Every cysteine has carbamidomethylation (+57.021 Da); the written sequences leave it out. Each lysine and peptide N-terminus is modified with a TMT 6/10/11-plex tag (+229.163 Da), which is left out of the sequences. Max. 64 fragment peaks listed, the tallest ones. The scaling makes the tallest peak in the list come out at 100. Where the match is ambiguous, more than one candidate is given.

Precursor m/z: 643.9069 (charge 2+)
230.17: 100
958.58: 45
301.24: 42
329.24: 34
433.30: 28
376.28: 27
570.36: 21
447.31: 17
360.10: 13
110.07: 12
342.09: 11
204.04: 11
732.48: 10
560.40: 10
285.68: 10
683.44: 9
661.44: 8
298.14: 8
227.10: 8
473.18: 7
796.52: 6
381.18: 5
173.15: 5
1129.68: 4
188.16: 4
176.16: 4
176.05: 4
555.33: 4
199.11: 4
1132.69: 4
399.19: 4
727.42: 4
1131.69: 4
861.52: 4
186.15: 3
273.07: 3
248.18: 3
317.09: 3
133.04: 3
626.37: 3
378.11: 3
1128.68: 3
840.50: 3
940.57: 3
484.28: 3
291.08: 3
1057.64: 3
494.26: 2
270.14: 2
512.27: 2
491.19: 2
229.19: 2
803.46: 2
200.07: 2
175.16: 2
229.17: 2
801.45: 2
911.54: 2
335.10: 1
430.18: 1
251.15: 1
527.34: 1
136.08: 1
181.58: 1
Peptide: VPEATLAK
Assignment confidence: 0.99
PTMs: only the fixed ones
Intensity explained: 59%
Bonds covered: 7 of 7
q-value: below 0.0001
Observed mass: 1285.799 Da
Interpreted peaks: [(230.17, "whole tag"), (298.14, "internal PEA"), (301.24, "a1"), (329.24, "b1"), (376.28, "y1"), (399.19, "internal PEAT"), (447.31, "y2"), (512.27, "internal PEATL"), (527.34, "a3"), (555.33, "b3"), (560.40, "y3"), (626.37, "b4"), (661.44, "y4"), (727.42, "b5"), (732.48, "y5"), (840.50, "b6"), (861.52, "y6"), (911.54, "b7"), (940.57, "y7-H2O"), (958.58, "y7")]

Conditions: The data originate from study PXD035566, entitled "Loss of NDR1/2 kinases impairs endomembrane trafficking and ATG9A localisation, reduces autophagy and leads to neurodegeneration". The sample material stems from Mus musculus. Sample details: strain: C57BL/6J background; material: hippocampus; time: postnatal day 20; extract: total proteome (phospho-enrichment flow-through), high-pH reversed-phase fraction; tmt mix: 5 control and 5 Ndr1/2 double knockout hippocampi; fraction: high-pH fraction 4. Cleavage enzyme: trypsin. MS instrument: Orbitrap Eclipse | fragmentation: HCD.